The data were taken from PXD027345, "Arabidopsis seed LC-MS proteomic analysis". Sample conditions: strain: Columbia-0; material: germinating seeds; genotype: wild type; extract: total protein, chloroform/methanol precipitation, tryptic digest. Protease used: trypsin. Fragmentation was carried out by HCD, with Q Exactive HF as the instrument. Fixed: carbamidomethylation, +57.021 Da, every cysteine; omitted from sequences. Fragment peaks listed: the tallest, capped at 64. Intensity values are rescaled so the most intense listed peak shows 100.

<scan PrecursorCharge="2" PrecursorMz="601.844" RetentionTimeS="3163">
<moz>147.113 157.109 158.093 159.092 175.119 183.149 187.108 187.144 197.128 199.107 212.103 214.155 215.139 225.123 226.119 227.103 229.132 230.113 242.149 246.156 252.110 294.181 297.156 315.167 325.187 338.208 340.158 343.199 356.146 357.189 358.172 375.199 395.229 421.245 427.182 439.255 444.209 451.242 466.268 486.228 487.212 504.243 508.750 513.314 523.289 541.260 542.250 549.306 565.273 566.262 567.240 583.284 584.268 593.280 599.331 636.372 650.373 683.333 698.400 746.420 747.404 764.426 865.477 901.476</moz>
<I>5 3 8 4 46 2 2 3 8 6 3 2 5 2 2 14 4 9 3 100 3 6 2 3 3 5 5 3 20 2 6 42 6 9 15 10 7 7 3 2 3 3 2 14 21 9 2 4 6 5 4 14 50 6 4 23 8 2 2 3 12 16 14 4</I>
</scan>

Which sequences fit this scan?
1) (-17.03)-QLLTQLGATFK | 99%

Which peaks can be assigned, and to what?
- 147.113: y1+
- 294.181: y2+
- 395.229: y3+
- 466.268: y4+
- 523.289: y5+
- 636.372: y6+
- 764.426: y7+
- 865.477: y8+
- 225.123: b2+
- 338.208: b3+
- 439.255: b4+
- 746.420: y7-H2O+
- 747.404: y7-NH3+
- 421.245: b4-H2O+
- 549.306: b5-H2O+
- 197.128: a2+
- 212.103: int(GAT-H2O)
- 230.113: int(GAT)
- 242.149: int(LGA)
- 325.187: int(LTQ-H2O)
- 343.199: int(LTQ)

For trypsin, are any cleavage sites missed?
No site was missed.

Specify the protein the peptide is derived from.
Glutaredoxin-C1 (GRXC1, Q8L8T2), residues 47 to 57 (shared; other genes: 2).

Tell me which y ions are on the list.
y1, y2, y3, y4, y5, y6, y7 and y8.

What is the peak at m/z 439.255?
Identity of m/z 439.255: b4+ - the first 4 residues (QLLT), charge 1+.